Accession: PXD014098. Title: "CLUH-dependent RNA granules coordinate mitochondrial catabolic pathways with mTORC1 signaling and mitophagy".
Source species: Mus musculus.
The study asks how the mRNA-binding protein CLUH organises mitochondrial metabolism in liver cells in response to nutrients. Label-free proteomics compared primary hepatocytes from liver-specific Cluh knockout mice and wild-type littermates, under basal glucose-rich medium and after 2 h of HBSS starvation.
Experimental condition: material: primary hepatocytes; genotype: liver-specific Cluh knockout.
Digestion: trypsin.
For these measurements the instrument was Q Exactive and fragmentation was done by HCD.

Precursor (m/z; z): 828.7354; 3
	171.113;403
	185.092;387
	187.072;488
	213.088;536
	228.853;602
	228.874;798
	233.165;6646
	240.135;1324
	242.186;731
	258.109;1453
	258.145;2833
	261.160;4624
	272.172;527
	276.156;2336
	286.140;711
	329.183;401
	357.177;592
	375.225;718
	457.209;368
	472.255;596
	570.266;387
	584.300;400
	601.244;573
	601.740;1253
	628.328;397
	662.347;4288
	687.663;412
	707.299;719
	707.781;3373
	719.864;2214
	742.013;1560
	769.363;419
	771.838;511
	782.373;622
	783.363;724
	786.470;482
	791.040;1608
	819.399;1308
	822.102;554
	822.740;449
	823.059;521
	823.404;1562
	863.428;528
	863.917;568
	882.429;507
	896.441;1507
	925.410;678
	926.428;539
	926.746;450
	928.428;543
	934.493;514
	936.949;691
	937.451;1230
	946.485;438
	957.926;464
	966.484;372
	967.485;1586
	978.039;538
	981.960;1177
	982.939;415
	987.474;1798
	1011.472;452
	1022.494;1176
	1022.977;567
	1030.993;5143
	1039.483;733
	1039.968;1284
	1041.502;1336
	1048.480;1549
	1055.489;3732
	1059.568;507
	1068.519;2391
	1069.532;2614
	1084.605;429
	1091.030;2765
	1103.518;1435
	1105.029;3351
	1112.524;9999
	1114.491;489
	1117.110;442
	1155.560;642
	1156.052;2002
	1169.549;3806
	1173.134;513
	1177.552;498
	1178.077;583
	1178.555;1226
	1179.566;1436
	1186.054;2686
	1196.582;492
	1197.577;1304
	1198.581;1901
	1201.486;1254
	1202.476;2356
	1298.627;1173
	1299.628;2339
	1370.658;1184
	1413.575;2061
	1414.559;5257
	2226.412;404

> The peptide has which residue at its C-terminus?
Lysine [K].

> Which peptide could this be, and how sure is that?
LFYSTFATDDRREGMTAFVEK
ID confidence: 0.99
Next best: none found

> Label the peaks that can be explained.
187.072 int. EG | 233.165 a2 | 258.145 y2-H2O | 261.160 b2 | 276.156 y2 | 375.225 y3 | 584.300 y10^2+ | 662.347 y11^2+ | 687.663 y18^3+ | 719.864 y12^2+ | 742.013 y19^3+ | 791.040 y20^3+ | 822.740 prec-H2O^3+ | 823.059 prec-NH3^3+ | 863.428 y15^2+ | 882.429 y8 | 928.428 y16-NH3^2+ | 936.949 y16^2+ | 937.451 y16^2+ M+1 | 981.960 b17^2+ | 987.474 y17^2+ | 1011.472 y9 | 1022.494 y18-NH3^2+ | 1030.993 y18^2+ | 1055.489 b18^2+ | 1103.518 y19-H2O^2+ | 1105.029 b19^2+ | 1112.524 y19^2+ | 1169.549 b20^2+ | 1177.552 y20-NH3^2+ | 1186.054 y20^2+